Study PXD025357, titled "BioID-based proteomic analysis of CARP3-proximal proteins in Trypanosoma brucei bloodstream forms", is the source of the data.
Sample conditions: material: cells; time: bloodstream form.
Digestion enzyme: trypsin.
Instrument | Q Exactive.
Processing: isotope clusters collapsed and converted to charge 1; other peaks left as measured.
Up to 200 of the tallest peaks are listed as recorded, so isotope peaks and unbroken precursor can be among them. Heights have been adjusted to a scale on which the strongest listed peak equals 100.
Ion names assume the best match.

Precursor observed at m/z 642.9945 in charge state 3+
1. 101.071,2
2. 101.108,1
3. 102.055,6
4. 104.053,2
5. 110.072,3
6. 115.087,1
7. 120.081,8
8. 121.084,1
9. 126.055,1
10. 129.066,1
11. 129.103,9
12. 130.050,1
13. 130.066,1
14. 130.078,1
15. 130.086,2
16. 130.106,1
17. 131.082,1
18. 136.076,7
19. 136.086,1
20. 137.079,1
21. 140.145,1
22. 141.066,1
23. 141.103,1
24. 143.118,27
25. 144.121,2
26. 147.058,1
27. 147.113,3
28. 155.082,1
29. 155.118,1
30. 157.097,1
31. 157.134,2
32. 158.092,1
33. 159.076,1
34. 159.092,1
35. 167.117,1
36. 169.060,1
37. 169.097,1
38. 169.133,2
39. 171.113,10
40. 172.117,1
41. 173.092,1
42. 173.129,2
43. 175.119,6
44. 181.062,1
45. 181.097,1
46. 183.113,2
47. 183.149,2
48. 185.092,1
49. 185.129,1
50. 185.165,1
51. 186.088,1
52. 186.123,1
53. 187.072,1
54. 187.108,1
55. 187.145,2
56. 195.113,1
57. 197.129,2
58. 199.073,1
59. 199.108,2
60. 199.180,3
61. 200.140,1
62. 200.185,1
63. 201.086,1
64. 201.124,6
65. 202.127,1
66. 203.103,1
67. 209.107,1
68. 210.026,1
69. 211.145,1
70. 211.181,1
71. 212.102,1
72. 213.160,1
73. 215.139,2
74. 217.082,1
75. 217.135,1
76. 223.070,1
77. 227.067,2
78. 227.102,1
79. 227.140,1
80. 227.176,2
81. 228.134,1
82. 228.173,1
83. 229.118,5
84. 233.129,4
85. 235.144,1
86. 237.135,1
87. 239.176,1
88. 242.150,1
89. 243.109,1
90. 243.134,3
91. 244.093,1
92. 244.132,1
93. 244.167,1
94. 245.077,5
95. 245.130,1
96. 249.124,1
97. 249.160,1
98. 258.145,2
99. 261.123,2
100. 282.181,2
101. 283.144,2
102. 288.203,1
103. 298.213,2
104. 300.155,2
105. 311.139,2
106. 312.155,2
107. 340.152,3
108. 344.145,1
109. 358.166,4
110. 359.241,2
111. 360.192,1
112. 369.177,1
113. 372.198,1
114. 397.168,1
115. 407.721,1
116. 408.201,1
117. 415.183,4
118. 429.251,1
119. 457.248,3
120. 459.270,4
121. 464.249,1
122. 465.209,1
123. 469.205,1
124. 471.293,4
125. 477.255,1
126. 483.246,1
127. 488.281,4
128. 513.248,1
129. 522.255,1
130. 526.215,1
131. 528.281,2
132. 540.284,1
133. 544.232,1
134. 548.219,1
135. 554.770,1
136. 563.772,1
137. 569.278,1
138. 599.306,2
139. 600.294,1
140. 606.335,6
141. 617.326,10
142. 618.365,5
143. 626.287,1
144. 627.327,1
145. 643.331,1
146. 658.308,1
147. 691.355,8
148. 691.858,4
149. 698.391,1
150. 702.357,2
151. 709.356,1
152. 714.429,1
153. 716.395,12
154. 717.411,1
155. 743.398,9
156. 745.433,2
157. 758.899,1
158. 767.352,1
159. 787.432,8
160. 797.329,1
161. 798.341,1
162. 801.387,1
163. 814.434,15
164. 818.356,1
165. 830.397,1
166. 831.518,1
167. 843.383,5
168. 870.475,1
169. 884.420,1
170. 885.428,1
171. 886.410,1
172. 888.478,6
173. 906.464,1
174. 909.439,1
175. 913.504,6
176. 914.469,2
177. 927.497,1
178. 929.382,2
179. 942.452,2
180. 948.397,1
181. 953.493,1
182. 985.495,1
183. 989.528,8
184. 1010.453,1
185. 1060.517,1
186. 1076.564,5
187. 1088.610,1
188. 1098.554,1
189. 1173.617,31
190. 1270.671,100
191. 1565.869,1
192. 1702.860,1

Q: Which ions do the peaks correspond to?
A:
y1 175.119
y2 288.203
y4 459.270
y5 606.335
y6 743.398
y6^2+ 372.198
y7 814.434
y7^2+ 407.721
y8 913.504
y9 1076.564
y10 1173.617
y11 1270.671
b2 171.113
b3 300.155
b4 415.183
y1-17 158.092
y11-17^2+ 627.327
y12-18^2+ 691.355
b4-18 397.168
a2 143.118
internal PP-28 167.117
internal PP 195.113
internal EP-28 199.108
internal NL-28 200.140
internal DL-28 201.124
internal IE-28 215.139
internal ED-28 217.082
internal ED-18 227.067
internal EP 227.102
internal NL 228.134
internal DL 229.118
internal PY-28 233.129
internal IE 243.134
internal ED 245.077
internal PY 261.123
internal PYV 360.192
internal PPYV 457.248
internal PPYVA 528.281
Imm-E 102.055
Imm-H 110.072
Imm-F 120.081
Imm-Y 136.076
Imm-F M+1 121.084
Imm-Y M+1 137.079
a2 M+1 144.121
b2 M+1 172.117
internal DL-28 M+1 202.127
y12-18^2+ M+1 691.858

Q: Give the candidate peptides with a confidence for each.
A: GIEDLEPPYVAHFGNLR 99%

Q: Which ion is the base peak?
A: m/z 1270.671: y11, the last 11 residues (PPYVAHFGNLR), charge 1+.

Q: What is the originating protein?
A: RRM domain-containing protein (Tb03.27F10.290, Q57WY6), residues 80 to 96.

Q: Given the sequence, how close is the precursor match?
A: The error is -1.0 ppm, given a calculated m/z of 642.9951.

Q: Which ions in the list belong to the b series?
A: b2, b3 and b4.